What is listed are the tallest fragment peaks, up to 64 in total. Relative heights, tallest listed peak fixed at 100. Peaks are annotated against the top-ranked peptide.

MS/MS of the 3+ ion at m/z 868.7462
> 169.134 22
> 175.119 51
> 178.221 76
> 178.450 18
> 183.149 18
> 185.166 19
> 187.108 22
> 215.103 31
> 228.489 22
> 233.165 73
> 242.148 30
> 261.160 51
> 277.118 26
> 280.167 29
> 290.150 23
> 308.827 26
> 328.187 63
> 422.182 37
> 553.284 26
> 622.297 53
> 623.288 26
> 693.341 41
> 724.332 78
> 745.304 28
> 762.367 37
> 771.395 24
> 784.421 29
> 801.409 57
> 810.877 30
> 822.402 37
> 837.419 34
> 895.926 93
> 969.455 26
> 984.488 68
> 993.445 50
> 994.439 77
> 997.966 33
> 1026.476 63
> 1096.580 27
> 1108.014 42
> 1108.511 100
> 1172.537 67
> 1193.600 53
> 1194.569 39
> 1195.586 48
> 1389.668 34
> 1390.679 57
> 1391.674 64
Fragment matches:
* 175.12 = y1 +R
* 290.15 = y2 +D
* 724.33 = y6
* 837.42 = y7 +L
* 984.49 = y8 +F
* 895.93 = y15++
* 969.46 = y16++ +F
* 997.97 = y17++ +G
* 1026.48 = y18++ +G
* 1108.01 = y19++ +Y
* 1172.54 = y20++ +E
* 261.16 = b2 +LF
* 622.30 = y10-NH3++
* 233.17 = a2
* 1108.51 = y19++ 13C
Assignment: LFEYGGFPPEANYLFLGDYVDR + a sodium ion in place of a proton (+21.982 Da) (site open)
Probability: 0.90
Other candidates: nothing close
Protein match: Serine/threonine-protein phosphatase PP1-beta catalytic subunit (PPP1CB, P62140) | Location: 74-95 | Precursor neutral mass: 2603.217 Da

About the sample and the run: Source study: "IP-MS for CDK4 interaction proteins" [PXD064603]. Sample source (organism): Homo sapiens. Proteolysis: trypsin. Instrument: Orbitrap Fusion Lumos, HCD.